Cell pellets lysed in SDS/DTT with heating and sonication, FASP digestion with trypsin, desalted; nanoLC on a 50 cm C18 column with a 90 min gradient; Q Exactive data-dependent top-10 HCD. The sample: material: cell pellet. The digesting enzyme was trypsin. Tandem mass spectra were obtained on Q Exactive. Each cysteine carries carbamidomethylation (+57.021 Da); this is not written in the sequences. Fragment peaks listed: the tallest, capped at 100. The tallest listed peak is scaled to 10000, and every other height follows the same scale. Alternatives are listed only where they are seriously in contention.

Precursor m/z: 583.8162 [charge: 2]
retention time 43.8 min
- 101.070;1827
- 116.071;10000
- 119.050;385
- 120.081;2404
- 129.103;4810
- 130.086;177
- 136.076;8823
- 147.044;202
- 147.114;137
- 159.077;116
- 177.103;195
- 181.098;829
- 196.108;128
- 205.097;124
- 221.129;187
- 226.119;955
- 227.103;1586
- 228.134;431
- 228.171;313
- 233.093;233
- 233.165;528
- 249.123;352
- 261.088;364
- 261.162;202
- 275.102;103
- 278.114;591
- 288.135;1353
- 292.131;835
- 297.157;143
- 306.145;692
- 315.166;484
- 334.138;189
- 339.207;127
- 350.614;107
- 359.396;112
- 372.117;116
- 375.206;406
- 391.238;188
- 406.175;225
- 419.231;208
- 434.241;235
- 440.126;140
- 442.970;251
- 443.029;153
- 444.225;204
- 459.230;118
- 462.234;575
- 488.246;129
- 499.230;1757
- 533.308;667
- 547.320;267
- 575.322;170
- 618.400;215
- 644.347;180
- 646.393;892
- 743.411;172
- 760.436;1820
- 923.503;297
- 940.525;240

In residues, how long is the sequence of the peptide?
The peptide has 10 residues.

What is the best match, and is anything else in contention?
VKGTFINYQP, confident

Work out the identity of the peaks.
immonium Q 101.070, y1+ 116.071, immonium F 120.081, immonium Y 136.076, int GT 159.077, int TF-CO 221.129, y2-H2O+ 226.119, y2-NH3+ 227.103, int IN 228.134, b2+ 228.171, int FI-CO 233.165, int TF 249.123, int FI 261.162, int NY 278.114, int GTF-H2O 288.135, int YQ 292.131, int GTF 306.145, int FIN 375.206, int NYQ 406.175, int GTFI 419.231, int KGTF 434.241, b5+ 533.308, a6+ 618.400, b6+ 646.393, b7-NH3+ 743.411, b7+ 760.436, b8+ 923.503

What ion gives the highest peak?
The peak at m/z 116.071 comes from y1+, that is, the last residue (P), charge 1+.

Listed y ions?
y1.

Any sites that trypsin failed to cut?
1, after K2.